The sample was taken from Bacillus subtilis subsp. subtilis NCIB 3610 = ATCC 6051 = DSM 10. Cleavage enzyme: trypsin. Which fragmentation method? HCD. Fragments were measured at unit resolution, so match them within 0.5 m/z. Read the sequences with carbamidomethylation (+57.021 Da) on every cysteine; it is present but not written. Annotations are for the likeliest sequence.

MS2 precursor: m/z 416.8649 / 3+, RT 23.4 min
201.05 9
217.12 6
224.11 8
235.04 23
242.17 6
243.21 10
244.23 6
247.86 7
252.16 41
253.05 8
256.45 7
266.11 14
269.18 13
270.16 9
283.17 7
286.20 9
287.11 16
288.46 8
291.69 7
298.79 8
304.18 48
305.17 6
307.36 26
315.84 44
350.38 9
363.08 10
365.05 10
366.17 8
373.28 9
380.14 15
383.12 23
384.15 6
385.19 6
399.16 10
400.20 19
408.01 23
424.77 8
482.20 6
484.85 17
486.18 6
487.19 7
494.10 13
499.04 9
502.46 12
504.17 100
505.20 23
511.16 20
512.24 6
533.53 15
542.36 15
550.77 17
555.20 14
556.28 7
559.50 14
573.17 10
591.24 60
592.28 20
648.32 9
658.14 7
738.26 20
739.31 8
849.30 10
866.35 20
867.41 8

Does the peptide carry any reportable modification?
Nope.

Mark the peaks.
y2 +ER 304.18
y4 +SL 504.17
y5 +S 591.24
y6 +F 738.26
y7 +Q 866.35
y8^2 +H 502.46
y9^2 +N 559.50
b3 +MNH 383.12
b4 +Q 511.16
b5 +F 658.14
y3-H2O 399.16
y3-NH3 400.20
y4-H2O 486.18
y4-NH3 487.19
y7-H2O^2 424.77
b3-H2O 365.05
b4-NH3 494.10
y2-NH3 or y5-H2O^2 287.11
b6^2 or y9^3 373.28
b3 M+1 384.15
y4 M+1 505.20
b4 M+1 512.24
y5 M+1 592.28
y6 M+1 739.31
y7 M+1 867.41

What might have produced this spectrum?
MNHQFSSLER
Match confidence: confident